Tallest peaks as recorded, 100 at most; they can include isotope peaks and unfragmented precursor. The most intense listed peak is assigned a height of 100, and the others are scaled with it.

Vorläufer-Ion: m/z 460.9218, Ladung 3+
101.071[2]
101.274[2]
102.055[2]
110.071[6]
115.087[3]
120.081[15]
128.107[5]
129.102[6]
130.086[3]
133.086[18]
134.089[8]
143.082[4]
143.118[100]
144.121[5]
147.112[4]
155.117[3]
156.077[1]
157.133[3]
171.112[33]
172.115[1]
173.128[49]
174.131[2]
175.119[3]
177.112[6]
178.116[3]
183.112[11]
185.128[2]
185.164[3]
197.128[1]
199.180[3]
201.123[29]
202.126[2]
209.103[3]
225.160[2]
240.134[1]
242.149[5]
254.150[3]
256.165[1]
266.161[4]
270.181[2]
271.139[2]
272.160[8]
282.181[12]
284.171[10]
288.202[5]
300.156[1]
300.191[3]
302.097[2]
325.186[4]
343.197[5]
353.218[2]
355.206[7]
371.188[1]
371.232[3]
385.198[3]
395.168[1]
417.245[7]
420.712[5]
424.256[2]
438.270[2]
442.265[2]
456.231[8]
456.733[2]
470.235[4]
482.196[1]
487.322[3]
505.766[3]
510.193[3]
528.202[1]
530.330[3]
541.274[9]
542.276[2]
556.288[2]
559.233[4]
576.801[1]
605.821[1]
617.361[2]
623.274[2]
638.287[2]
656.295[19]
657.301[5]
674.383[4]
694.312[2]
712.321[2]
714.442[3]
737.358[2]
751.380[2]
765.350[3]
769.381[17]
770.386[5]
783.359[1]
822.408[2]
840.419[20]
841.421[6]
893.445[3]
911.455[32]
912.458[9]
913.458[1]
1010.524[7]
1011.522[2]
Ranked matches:
#1 GIVTVAALDADAHK	99%
Modified residues: none; Error: +1.9 ppm; Cleavages seen: 12 of 13; Precursor neutral mass: 1379.744 Da; Residues the ladder does not order: G1-I2
Assignments: {"147.112": "y1", "284.171": "y2", "355.206": "y3", "470.235": "y4", "541.274": "y5", "271.139": "y5(2+)", "656.295": "y6", "769.381": "y7", "385.198": "y7(2+)", "840.419": "y8", "420.712": "y8(2+)", "911.455": "y9", "456.231": "y9(2+)", "1010.524": "y10", "505.766": "y10(2+)", "556.288": "y11(2+)", "605.821": "y12(2+)", "171.112": "b2", "270.181": "b3", "371.232": "b4", "129.102": "y1-H2O", "130.086": "y1-NH3", "266.161": "y2-H2O", "638.287": "y6-H2O", "822.408": "y8-H2O", "893.445": "y9-H2O", "353.218": "b4-H2O", "143.118": "a2", "115.087": "int(AA-CO)", "143.082": "int(AA)", "157.133": "int(AL-CO)", "173.128": "int(VT-CO)", "183.112": "int(VT-H2O)", "185.128": "int(AL)", "201.123": "int(VT)", "209.103": "int(AH)", "242.149": "int(VAA)", "254.150": "int(TVA-H2O)", "256.165": "int(AAL)", "272.160": "int(TVA)", "282.181": "int(VTV-H2O)", "300.156": "int(ALD)", "300.191": "int(VTV)", "302.097": "int(DAD)", "343.197": "int(TVAA)", "371.188": "int(AALD)", "395.168": "int(ADAH)", "110.071": "imm(H)", "144.121": "a2 isotope", "172.115": "b2 isotope", "174.131": "int(VT-CO) isotope", "202.126": "int(VT) isotope", "456.733": "y9(2+) isotope", "542.276": "y5 isotope", "657.301": "y6 isotope", "770.386": "y7 isotope", "841.421": "y8 isotope", "912.458": "y9 isotope", "913.458": "y9 2nd isotope", "1011.522": "y10 isotope"}

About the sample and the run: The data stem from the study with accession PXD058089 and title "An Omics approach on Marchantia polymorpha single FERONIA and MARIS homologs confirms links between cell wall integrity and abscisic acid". Sampled organism(s): Marchantia polymorpha. Experimental condition: run type: fraction series; material: thallus with rhizoids; pooled conditions: Tak-1, Tak-2, Mpfer-1, Mpmri-1; extract: strong cation exchange fractionation; fraction: SCX fraction 7. Protein cleavage by trypsin. Instrument: Q Exactive Plus (fragmentation by HCD).